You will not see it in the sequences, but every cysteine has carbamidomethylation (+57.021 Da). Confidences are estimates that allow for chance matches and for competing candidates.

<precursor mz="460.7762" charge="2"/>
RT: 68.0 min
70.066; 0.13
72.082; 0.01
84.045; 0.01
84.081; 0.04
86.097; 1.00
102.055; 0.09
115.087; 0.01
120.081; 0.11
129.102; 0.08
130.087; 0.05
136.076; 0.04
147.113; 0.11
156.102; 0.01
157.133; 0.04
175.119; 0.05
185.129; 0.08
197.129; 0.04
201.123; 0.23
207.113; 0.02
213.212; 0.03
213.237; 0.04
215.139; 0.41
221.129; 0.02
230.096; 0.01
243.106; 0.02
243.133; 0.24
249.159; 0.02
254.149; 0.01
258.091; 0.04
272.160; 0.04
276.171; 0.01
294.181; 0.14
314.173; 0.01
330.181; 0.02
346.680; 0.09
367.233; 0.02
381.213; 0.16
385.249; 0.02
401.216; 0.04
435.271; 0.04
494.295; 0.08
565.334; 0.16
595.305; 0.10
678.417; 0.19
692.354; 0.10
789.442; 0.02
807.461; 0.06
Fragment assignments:
147.113 y1
294.181 y2
381.213 y3
494.295 y4
565.334 y5
678.417 y6
807.461 y7
243.133 b2
129.102 y1-H2O
130.087 y1-NH3
276.171 y2-H2O
789.442 y7-H2O
215.139 a2
157.133 int(IA-CO)
185.129 int(IA)
201.123 int(LS)
254.149 int(ALS-H2O)
272.160 int(ALS)
314.173 int(EIA)
84.045 imm. E-H2O
84.081 imm. K-NH3
86.097 imm. L/I
102.055 imm. E
120.081 imm. F
Peptide call: LEIALSFK
P(correct): 0.99
Intensity explained: 79%
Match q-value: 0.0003
Protein: Annexin (DPMN_055249, A0A9D4HQH4)
Species: Dreissena polymorpha
Precursor neutral mass: 919.538 Da
Order not shown by the fragments: none

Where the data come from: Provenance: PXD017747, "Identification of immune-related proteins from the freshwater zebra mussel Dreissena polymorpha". The sample material stems from Dreissena polymorpha. The proteins had been digested by trypsin. Recorded on Q Exactive HF.